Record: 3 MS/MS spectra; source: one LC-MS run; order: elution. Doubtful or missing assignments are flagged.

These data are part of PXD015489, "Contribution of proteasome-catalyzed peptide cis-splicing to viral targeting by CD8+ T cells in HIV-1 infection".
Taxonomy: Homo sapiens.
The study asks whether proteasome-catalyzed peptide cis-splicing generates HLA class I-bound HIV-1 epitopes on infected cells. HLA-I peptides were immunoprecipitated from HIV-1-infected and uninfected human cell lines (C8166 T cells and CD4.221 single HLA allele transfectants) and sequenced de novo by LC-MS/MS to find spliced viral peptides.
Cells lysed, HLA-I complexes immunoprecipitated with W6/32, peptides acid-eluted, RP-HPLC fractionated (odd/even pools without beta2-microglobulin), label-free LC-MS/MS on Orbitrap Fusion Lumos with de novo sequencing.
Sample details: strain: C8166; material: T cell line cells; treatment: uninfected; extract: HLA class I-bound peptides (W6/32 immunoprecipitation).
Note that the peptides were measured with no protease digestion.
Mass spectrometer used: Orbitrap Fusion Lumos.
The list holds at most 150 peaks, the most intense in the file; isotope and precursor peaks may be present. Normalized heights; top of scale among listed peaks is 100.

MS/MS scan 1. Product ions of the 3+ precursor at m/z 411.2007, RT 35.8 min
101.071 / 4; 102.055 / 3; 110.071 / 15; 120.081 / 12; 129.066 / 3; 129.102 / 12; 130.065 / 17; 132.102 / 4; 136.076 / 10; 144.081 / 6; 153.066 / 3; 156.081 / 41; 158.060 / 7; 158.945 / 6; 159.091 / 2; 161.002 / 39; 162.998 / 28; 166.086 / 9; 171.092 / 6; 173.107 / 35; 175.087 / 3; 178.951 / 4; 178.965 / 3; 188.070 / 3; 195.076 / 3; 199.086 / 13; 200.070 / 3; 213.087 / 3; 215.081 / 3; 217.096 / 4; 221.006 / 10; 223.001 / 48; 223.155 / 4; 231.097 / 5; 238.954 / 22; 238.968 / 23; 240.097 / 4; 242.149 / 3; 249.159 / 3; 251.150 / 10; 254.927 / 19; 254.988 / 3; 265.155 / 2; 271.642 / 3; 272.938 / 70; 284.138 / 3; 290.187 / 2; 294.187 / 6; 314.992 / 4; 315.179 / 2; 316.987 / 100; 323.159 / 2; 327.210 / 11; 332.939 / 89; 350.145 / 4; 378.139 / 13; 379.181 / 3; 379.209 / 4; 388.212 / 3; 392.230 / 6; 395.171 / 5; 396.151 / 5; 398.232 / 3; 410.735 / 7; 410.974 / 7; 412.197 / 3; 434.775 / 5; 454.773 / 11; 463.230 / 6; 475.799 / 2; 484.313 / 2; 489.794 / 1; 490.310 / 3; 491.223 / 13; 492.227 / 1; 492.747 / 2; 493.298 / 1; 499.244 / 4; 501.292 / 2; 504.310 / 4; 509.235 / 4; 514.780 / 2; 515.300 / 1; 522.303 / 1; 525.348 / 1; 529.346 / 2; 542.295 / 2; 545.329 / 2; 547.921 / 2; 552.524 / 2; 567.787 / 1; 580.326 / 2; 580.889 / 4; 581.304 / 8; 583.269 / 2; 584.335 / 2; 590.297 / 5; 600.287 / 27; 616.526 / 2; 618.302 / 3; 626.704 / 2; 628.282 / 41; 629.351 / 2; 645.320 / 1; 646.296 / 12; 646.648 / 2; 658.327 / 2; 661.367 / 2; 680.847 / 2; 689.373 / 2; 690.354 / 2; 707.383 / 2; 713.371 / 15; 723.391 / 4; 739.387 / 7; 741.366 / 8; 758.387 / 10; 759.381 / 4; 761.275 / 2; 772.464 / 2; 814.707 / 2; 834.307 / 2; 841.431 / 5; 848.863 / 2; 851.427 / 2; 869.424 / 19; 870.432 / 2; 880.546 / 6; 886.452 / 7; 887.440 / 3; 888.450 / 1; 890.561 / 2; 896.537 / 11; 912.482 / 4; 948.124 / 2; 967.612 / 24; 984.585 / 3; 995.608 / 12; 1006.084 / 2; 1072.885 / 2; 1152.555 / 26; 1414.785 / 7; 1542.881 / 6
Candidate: no peptide assigned

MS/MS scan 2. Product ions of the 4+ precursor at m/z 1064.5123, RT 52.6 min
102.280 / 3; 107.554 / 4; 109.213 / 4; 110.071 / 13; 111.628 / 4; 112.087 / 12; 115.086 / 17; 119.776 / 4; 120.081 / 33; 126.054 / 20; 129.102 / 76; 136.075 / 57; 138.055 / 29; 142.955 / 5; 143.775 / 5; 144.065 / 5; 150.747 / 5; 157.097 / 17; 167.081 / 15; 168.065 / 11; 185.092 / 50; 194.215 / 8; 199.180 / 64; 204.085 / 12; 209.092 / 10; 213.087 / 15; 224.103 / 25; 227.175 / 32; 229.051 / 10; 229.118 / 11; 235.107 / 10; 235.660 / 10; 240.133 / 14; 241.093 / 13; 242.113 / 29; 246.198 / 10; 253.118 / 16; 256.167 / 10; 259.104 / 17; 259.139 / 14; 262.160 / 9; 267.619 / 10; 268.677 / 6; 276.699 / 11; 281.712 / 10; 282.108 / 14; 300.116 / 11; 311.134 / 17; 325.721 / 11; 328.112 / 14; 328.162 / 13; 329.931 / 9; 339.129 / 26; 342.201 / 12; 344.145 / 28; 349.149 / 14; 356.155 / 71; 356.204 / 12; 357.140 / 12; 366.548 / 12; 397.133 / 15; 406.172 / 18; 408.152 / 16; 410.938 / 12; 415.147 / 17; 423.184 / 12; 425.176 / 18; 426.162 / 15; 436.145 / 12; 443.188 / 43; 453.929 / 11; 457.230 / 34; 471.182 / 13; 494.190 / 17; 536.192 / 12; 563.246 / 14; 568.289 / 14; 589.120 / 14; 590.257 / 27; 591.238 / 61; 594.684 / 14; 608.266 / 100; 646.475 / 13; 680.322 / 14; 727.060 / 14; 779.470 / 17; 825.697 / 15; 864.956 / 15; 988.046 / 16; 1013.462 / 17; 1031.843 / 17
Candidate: no reliable match

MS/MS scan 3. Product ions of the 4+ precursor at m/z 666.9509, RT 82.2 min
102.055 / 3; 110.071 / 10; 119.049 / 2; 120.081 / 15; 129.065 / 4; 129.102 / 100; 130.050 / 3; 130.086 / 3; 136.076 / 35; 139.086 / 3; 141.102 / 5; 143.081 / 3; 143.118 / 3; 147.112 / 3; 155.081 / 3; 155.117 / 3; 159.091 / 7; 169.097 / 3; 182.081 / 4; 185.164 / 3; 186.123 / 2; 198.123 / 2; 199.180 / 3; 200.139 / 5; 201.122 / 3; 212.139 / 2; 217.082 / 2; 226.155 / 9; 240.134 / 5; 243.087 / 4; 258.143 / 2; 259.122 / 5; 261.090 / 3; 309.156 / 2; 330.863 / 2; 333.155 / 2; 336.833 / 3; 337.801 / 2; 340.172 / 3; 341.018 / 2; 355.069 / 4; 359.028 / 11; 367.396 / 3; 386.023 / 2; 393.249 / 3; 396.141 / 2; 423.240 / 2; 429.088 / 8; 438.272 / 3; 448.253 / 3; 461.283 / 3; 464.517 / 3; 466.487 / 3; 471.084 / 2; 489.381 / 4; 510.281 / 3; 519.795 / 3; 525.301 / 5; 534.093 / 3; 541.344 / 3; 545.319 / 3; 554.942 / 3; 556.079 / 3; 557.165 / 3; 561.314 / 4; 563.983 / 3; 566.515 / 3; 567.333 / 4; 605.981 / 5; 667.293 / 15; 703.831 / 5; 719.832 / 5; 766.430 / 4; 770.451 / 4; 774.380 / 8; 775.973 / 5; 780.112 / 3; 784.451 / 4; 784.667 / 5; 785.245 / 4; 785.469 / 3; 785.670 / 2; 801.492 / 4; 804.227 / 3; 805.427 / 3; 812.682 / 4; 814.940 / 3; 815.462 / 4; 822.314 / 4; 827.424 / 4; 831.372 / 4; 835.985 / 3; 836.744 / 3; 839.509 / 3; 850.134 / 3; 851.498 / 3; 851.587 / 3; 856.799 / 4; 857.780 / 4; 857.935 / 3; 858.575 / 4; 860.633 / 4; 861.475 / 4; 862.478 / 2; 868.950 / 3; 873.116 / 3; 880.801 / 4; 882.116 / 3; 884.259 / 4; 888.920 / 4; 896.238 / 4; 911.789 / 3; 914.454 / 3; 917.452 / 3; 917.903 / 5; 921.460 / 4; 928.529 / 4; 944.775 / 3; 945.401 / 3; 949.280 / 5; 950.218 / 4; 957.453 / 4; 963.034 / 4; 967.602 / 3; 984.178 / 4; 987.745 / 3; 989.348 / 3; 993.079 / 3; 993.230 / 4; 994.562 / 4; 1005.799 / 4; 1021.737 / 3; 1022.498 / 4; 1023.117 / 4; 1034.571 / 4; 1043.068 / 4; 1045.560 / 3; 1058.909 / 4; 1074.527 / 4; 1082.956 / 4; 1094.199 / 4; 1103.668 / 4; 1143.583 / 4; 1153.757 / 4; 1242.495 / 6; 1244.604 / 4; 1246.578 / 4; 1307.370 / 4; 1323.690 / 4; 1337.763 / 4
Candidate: unknown